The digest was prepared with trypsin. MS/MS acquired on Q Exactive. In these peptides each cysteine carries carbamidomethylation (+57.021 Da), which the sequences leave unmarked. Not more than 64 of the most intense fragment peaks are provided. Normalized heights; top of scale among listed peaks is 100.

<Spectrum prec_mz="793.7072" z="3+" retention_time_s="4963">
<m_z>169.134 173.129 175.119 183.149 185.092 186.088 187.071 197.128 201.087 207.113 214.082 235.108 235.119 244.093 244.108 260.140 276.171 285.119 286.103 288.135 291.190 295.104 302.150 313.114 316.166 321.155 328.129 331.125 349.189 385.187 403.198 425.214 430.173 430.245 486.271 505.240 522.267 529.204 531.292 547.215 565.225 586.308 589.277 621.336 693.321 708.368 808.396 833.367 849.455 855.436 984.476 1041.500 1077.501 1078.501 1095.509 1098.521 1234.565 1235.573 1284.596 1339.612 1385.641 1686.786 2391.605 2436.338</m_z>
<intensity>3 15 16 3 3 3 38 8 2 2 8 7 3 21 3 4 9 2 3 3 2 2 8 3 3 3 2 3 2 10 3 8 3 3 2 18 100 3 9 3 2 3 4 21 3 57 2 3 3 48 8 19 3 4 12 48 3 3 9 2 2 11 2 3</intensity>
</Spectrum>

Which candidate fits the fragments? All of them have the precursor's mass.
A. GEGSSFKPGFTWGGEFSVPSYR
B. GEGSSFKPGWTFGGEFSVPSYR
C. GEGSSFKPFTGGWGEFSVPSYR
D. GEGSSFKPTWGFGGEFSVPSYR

A (GEGSSFKPGFTWGGEFSVPSYR). Match counts for b and y ions: 18 for A, 15 for B, 16 for C and 16 for D.

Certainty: 99%
Marked peaks:
| m/z | ion |
|---|---|
| 522.267 | y4 |
| 708.368 | y6 |
| 855.436 | y7 |
| 1098.521 | y10 |
| 187.071 | b2 |
| 244.093 | b3 |
| 621.336 | y5 |
| 1041.500 | y9 |
| 505.240 | y4-NH3 |
| 175.119 | y1 |
| 1095.509 | b11 |
| 1686.786 | y15 |
| 276.171 | internal-FK |
| 1284.596 | y11 |
| 984.476 | y8 |
| 302.150 | internal-PGF |
| 425.214 | y3 |
| 197.128 | internal-VP |
| 235.108 | internal-SF |
| 1078.501 | b11-H2O 13C |
| 260.140 | internal-TW-CO |
| 589.277 | internal-PGFTW |
| 403.198 | internal-PGFT |
| 430.245 | internal-FKPG |
| 288.135 | internal-TW |
| 1077.501 | b11-H2O |
| 693.321 | b7 |
| 331.125 | b4 |
| 313.114 | b4-H2O |
| 185.092 | internal-PS |
| 321.155 | y2-NH3 |
| 547.215 | b6-H2O |
| 244.108 | internal-WG |
| 169.134 | internal-VP-CO |
| 430.173 | internal-WGGE |
| 207.113 | internal-SF-CO |
| 1385.641 | y12 |
| 565.225 | b6 |